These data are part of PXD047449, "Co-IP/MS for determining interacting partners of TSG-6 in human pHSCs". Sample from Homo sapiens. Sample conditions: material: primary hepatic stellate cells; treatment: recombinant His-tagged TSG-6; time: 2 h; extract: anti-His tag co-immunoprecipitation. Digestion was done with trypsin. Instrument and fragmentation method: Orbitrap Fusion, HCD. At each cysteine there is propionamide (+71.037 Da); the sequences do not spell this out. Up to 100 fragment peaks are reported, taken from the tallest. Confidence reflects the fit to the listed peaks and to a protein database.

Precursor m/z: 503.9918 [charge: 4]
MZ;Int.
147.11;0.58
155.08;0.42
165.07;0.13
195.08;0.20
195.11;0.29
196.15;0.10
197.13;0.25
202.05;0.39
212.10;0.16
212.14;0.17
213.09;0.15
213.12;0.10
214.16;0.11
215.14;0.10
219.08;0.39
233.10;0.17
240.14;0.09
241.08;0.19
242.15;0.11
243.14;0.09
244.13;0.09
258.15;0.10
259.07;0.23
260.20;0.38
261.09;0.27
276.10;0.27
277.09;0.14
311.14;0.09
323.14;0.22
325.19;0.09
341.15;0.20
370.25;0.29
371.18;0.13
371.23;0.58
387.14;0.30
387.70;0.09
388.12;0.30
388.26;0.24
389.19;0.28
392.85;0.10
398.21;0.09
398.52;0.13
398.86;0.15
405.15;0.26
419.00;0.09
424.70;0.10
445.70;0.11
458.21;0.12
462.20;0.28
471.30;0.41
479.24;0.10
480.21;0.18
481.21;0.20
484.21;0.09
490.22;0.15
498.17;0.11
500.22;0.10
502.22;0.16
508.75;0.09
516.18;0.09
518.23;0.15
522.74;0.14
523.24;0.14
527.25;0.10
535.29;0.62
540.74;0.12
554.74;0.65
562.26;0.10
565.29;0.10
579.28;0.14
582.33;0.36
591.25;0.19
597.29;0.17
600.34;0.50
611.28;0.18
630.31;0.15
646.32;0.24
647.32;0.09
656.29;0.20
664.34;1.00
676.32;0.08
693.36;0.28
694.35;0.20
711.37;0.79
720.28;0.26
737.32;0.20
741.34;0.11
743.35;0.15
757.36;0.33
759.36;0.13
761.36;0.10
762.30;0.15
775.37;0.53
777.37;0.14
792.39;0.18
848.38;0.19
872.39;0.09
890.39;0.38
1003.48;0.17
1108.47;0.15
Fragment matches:
m/z 147.11: y1
m/z 155.08: b2-CH4SO
m/z 219.08: b2
m/z 260.20: y2
m/z 370.25: y3-H2O
m/z 371.23: y3-NH3
m/z 387.14: int. QEM(+15.99)-H2O
m/z 387.70: y6-H2O++
m/z 388.26: y3
m/z 389.19: int. EKM
m/z 398.21: b4-CH4SO
m/z 405.15: int. QEM(+15.99)
m/z 424.70: b7++
m/z 462.20: b4
m/z 471.30: y4-CH4SO
m/z 481.21: b8-H2O++
m/z 490.22: b8++
m/z 502.22: int. KDEE
m/z 518.23: int. EEKM
m/z 527.25: b5-CH4SO
m/z 535.29: y4
m/z 554.74: b9++
m/z 591.25: b5
m/z 600.34: y5-CH4SO
m/z 611.28: b10++
m/z 646.32: y5-H2O
m/z 647.32: y5-NH3
m/z 656.29: b6-CH4SO
m/z 664.34: y5
m/z 720.28: b6
m/z 775.37: y6-NH3
m/z 792.39: y6
m/z 848.38: b7
m/z 1108.47: b9
Rank 1: AM(+15.99)KDEEKMELQEM(+15.99)QLK
Confidence in the match: tentative
Also possible: AM(+15.99)KDEEKMEIQEM(+15.99)QLK [tentative]
Precursor neutral mass: 2011.938 Da